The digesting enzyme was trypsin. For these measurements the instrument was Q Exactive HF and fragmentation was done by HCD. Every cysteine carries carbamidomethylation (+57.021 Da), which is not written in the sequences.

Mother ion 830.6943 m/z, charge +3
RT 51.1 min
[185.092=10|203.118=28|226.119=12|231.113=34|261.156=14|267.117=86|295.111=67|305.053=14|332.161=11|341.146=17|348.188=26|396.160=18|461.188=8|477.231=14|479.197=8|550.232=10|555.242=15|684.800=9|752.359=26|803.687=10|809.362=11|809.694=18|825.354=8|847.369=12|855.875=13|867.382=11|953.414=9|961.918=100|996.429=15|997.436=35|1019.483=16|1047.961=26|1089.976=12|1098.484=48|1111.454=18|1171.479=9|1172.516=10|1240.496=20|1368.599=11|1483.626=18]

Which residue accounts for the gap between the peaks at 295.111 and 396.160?
The residue matching the gap of 101.049 is threonine (T), residue mass 101.048.

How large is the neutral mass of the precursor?
(m/z − 1.00728) × 3 = 2489.061 Da.

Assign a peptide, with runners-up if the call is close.
- M(+15.99)FTTAPDQVDKEDEDFQESNK (confidence 99%)

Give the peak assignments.
261.156 = y2 +NK; 348.188 = y3 +S; 477.231 = y4 +E; 752.359 = y6 +FQ; 867.382 = y7 +D; 996.429 = y8 +E; 1111.454 = y9 +D; 1240.496 = y10 +E; 1368.599 = y11 +K; 684.800 = y11^2; 1483.626 = y12 +D; 855.875 = y14^2 +QV; 961.918 = y16^2 +PD; 997.436 = y17^2 +A; 1047.961 = y18^2 +T; 1098.484 = y19^2 +T; 295.111 = b2 +M(+15.99)F; 396.160 = b3 +T; 847.369 = y14-NH3^2; 1089.976 = y19-NH3^2; 231.113 = b2-CH4SO; 332.161 = b3-CH4SO; 479.197 = b4-H2O; 550.232 = b5-H2O; 267.117 = a2; 809.362 = precursor-CH4SO^3; 341.146 = internal PDQ; 555.242 = internal PDQVD; 809.694 = precursor-CH4SO^3 iso1

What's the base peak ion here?
That's y16^2 at m/z 961.918, in other words the last 16 residues (PDQVDKEDEDFQESNK), charge 2+.

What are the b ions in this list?
b2 and b3.

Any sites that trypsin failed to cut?
Cleavage was missed after K11, for a total of 1.

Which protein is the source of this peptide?
Ceruloplasmin (Cp, Q61147), residues 594 to 614.